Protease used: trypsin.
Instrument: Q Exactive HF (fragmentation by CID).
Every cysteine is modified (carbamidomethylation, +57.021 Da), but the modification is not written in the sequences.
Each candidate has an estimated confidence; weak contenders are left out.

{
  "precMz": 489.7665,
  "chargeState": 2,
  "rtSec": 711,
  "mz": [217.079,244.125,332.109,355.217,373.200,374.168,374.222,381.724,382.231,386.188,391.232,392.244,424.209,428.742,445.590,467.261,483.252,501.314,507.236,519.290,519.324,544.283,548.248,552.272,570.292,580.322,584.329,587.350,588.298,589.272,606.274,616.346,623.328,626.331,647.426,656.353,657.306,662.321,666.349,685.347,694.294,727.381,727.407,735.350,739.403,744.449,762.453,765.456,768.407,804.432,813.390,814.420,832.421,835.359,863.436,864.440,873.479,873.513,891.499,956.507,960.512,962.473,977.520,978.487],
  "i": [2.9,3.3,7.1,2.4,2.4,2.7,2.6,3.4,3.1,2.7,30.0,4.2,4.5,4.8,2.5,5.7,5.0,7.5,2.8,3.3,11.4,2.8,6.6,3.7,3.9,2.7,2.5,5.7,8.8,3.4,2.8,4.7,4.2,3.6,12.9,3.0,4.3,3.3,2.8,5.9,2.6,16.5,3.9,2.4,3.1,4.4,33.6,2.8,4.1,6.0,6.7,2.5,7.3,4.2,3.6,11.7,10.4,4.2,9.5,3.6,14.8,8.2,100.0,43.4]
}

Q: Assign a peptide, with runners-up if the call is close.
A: SEDKKPFK [99%]

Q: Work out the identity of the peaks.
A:
y3	391.232
y4	519.324
y5	647.426
y6	762.453
y6++	381.724
y7	891.499
b2	217.079
b3	332.109
b5	588.298
b6	685.347
b7	832.421
y4-H2O	501.314
y6-H2O	744.449
y7-H2O	873.479
b5-H2O	570.292
b7-H2O	814.420